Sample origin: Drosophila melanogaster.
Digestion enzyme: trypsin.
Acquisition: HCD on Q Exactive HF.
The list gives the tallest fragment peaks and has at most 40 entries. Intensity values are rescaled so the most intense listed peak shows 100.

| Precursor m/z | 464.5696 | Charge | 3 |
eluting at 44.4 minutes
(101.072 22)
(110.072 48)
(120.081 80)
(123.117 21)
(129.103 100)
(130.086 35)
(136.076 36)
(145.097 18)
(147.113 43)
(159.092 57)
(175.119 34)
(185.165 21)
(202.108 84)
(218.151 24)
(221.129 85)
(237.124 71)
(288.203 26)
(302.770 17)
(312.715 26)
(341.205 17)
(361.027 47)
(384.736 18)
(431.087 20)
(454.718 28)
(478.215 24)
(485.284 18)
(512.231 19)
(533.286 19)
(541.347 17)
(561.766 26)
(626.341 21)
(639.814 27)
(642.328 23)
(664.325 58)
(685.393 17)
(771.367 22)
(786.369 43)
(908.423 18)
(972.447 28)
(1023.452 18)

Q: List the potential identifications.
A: IGVVDHEYFNAK
Est. probability: 0.99

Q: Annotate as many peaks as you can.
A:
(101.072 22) unknown
(110.072 48) imm. H
(120.081 80) imm. F
(123.117 21) unknown
(129.103 100) y1-H2O+
(130.086 35) y1-NH3+
(136.076 36) imm. Y
(145.097 18) unknown
(147.113 43) y1+
(159.092 57) unknown
(175.119 34) unknown
(185.165 21) unknown
(202.108 84) unknown
(218.151 24) y2+
(221.129 85) unknown
(237.124 71) unknown
(288.203 26) unknown
(302.770 17) unknown
(312.715 26) unknown
(341.205 17) unknown
(361.027 47) unknown
(384.736 18) unknown
(431.087 20) unknown
(454.718 28) y7++
(478.215 24) unknown
(485.284 18) unknown
(512.231 19) y8++
(533.286 19) unknown
(541.347 17) unknown
(561.766 26) y9++
(626.341 21) unknown
(639.814 27) y11++
(642.328 23) y5+
(664.325 58) unknown
(685.393 17) unknown
(771.367 22) y6+
(786.369 43) unknown
(908.423 18) y7+
(972.447 28) unknown
(1023.452 18) y8+